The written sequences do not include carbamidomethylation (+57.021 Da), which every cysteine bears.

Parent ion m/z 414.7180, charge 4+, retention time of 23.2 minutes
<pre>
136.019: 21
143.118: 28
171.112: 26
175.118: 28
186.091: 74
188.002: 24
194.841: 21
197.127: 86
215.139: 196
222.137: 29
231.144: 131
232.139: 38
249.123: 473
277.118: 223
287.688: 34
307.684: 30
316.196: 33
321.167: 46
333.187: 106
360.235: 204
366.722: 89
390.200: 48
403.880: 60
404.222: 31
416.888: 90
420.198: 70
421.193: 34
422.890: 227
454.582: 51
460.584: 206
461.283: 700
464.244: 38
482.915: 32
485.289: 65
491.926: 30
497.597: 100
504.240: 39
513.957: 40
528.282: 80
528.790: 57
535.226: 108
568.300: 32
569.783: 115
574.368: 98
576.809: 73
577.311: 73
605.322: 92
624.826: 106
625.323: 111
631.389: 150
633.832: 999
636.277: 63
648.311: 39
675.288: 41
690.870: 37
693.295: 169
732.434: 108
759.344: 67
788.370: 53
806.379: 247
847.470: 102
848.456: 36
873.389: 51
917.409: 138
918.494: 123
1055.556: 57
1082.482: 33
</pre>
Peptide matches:
#1 FEIGGPHADTGLTGRK - very strong
Mods: none
Formula: C72H114N22O23
Calculated mass: 1654.8427 Da
Intensity explained: 70%
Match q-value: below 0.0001
Protein match: S-adenosylmethionine synthase (metK, A0A0D8FST6)
Protein positions: 241-256
Observed mass: 1654.843 Da
Ion assignments: 143.118 IG-CO internal, 171.112 IG internal, 197.127 LT-H2O internal, 215.139 LT internal, 222.137 y4-H2O(2+), 231.144 y4(2+), 249.123 a2, 277.118 b2, 287.688 y5(2+), 307.684 y6-NH3(2+), 316.196 y6(2+), 360.235 y3, 366.722 y7(2+), 390.200 b3, 403.880 y12(3+), 422.890 y13(3+), 460.584 y14(3+), 461.283 y4, 504.240 b5, 528.282 y10(2+), 568.300 y11-NH3(2+), 574.368 y5, 576.809 y11(2+), 577.311 y11(2+) iso1, 605.322 y12(2+), 624.826 y13-H2O(2+), 625.323 y13-NH3(2+), 631.389 y6, 633.832 y13(2+), 732.434 y7, 847.470 y8, 918.494 y9, 1055.556 y10, 1082.482 b11

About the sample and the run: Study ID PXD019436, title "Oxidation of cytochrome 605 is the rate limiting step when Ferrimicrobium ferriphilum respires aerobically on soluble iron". Sample species: Ferrimicrobium acidiphilum DSM 19497. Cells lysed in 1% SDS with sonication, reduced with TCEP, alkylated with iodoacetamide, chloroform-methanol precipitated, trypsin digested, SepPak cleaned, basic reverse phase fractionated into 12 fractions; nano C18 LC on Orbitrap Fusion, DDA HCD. The sample: strain: DSM 19497; material: cells. The sample was digested using trypsin. Fragmentation was carried out by HCD, with Orbitrap Fusion as the instrument.